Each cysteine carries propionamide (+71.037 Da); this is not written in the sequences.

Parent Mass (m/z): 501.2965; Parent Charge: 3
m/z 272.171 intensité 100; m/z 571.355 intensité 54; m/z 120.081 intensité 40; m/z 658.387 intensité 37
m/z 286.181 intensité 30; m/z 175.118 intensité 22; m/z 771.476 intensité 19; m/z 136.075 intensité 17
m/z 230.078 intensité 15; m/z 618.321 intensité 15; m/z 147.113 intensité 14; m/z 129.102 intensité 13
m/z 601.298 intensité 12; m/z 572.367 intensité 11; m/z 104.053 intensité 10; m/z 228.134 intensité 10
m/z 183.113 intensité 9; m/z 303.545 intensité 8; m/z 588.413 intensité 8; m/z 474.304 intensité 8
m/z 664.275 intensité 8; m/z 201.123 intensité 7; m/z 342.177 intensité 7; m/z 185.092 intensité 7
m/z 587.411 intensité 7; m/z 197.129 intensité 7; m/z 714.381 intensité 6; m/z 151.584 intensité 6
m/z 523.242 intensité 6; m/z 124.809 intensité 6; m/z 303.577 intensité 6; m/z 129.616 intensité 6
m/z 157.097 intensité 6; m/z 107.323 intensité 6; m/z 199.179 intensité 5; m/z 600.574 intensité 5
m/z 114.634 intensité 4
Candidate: INAGVYILSPSVLR (confidence 0.99)
Formula: C69H116N18O19
Theoretical neutral mass: 1500.8664 Da
Mass error: +0.8 ppm
Backbone bonds with an ion: 7 of 13
Source protein: Mannose-1-phosphate guanylyltransferase catalytic subunit beta (GMPPB, Q2YDJ9)
Location: 171-184
Neutral mass: 1500.868 Da
Order not shown by the fragments: I1-N2, A3-Y6, S11-L13
Marked peaks:
  129.102 internal-GV-CO
  136.075 Imm-Y
  157.097 internal-GV
  175.118 y1
  183.113 internal-LS-H2O
  185.092 internal-SP
  201.123 internal-LS
  228.134 b2
  286.181 y5 2+
  342.177 internal-NAGV
  474.304 y4
  571.355 y5
  601.298 b6-NH3
  618.321 b6
  658.387 y6
  714.381 b7-NH3
  771.476 y7

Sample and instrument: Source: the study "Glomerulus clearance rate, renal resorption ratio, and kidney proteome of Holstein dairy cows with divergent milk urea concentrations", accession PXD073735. The sample analysed here came from Bos taurus. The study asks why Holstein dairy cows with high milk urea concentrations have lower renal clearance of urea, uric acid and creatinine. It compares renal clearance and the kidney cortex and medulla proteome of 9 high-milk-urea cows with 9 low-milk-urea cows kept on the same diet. Sample details: strain: German Holstein; material: kidney cortex and medulla; medium: total mixed ration, 15% crude protein. The digest was prepared with trypsin. Instrument | Q Exactive HF.